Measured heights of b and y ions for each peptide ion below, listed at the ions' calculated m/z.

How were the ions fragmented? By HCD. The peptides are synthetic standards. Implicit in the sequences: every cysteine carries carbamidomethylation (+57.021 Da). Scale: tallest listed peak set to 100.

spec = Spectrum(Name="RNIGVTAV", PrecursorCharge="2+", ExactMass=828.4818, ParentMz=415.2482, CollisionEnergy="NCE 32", peakList=[(118.086, 89, "y1"), (189.123, 60, "y2"), (221.132, 12, "b4^2"), (271.151, 11, "b2"), (290.171, 5, "y3"), (321.190, 12, "b6^2"), (384.235, 17, "b3"), (441.257, 100, "b4"), (540.325, 78, "b5"), (641.373, 99, "b6"), (712.410, 67, "b7")])

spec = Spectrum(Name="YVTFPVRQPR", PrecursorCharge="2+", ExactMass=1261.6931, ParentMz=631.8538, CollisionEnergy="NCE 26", peakList=[(175.119, 37, "y1"), (263.139, 100, "b2"), (272.172, 37, "y2"), (364.187, 75, "b3"), (376.730, 31, "y6^2"), (400.230, 29, "y3"), (450.264, 34, "y7^2"), (500.788, 56, "y8^2"), (511.255, 9, "b4"), (550.322, 15, "y9^2"), (752.453, 32, "y6"), (863.477, 16, "b7"), (899.521, 7, "y7"), (991.536, 22, "b8"), (1000.569, 15, "y8"), (1088.589, 9, "b9")])

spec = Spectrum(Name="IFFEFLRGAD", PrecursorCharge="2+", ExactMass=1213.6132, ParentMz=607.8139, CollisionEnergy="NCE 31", peakList=[(134.045, 2, "y1"), (261.160, 41, "b2"), (408.228, 5, "b3"), (418.204, 7, "y4"), (477.738, 3, "y8^2"), (531.289, 12, "y5"), (537.271, 3, "b4"), (551.272, 2, "y9^2"), (678.357, 31, "y6"), (807.400, 34, "y7"), (953.524, 2, "b7"), (954.468, 100, "y8"), (1101.536, 20, "y9")])